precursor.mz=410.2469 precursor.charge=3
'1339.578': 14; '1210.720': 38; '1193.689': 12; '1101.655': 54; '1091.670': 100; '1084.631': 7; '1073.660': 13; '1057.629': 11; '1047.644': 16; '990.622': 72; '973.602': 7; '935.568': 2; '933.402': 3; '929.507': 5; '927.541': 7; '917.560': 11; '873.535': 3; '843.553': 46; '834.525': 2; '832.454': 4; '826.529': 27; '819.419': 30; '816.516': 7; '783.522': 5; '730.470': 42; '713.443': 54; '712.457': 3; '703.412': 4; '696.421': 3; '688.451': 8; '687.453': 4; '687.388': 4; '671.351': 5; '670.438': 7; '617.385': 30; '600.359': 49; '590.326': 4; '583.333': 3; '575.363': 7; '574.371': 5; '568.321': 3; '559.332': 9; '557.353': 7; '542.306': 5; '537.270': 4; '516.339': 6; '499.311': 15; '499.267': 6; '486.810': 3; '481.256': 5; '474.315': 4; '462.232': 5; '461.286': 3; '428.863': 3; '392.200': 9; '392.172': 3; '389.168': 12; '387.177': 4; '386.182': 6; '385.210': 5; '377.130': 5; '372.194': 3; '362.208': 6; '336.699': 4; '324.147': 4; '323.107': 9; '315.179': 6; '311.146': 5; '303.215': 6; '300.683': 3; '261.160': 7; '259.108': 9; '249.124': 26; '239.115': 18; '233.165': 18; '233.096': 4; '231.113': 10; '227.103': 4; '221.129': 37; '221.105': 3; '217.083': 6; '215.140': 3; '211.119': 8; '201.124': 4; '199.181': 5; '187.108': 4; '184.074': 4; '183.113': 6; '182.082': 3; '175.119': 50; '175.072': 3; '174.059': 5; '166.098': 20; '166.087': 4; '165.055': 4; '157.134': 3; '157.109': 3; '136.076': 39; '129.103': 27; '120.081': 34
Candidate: HTFIITGRKR, probability 99%
Bond coverage: 8 of 9 | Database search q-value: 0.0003 | Species: Homo sapiens | Order taken from the database: G7-R8
Fragment matches: 175.12: y1 +R, 303.22: y2 +K, 516.34: y4 +GR, 617.39: y5 +T, 730.47: y6 +I, 843.55: y7 +I, 990.62: y8 +F, 1091.67: y9 +T, 239.12: b2 +HT, 386.18: b3 +F, 499.27: b4 +I, 157.11: y1-H2O, 499.31: y4-NH3, 600.36: y5-NH3, 300.68: y5-NH3^2+, 712.46: y6-H2O, 713.44: y6-NH3, 826.53: y7-NH3, 973.60: y8-NH3, 486.81: y8-H2O^2+, 1073.66: y9-H2O, 221.11: b2-H2O, 481.26: b4-H2O, 211.12: a2, 215.14: int(IT), 221.13: int(TF-CO), 231.11: int(TF-H2O), 233.17: int(FI-CO), 249.12: int(TF), 261.16: int(FI), 315.18: int(TGR), 362.21: int(TFI), 120.08: immonium F

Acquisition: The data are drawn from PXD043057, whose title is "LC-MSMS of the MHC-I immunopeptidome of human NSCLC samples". The sample analysed here came from Homo sapiens. Recorded for this sample: material: lung tumor tissue; clinical group: non-small cell lung carcinoma; extract: MHC class I immunoprecipitation (W6/32), eluted peptides. Enzyme: none (no digestion step). Spectrometer: orbitrap.